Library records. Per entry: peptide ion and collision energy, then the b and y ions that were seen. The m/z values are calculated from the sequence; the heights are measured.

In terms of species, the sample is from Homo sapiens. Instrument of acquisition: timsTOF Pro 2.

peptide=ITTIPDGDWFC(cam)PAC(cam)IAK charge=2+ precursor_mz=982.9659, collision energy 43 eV
316.187 / 100 b3, 429.271 / 38 b4, 659.354 / 41 y6,
819.385 / 59 y7, 1324.581 / 33 y11, 1536.661 / 56 y13

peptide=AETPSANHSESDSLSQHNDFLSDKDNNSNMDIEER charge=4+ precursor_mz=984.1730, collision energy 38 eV
304.162 / 100 y2, 546.288 / 87 y4, 792.356 / 55 y6,
808.358 / 26 b8, 890.394 / 25 y15++, 993.431 / 38 y8,
1024.433 / 79 b10, 1146.993 / 77 y19++, 1178.010 / 73 b22++

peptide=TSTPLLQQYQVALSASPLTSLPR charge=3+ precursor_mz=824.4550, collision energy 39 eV
472.288 / 45 y4, 500.271 / 37 b5, 573.336 / 50 y5,
656.385 / 100 y13++, 741.414 / 60 b7, 783.472 / 40 y7,
870.504 / 60 y8, 941.541 / 75 y9, 1028.573 / 38 y10,
1032.536 / 39 b9, 1091.615 / 58 y20++, 1141.658 / 16 y11,
1212.695 / 29 y12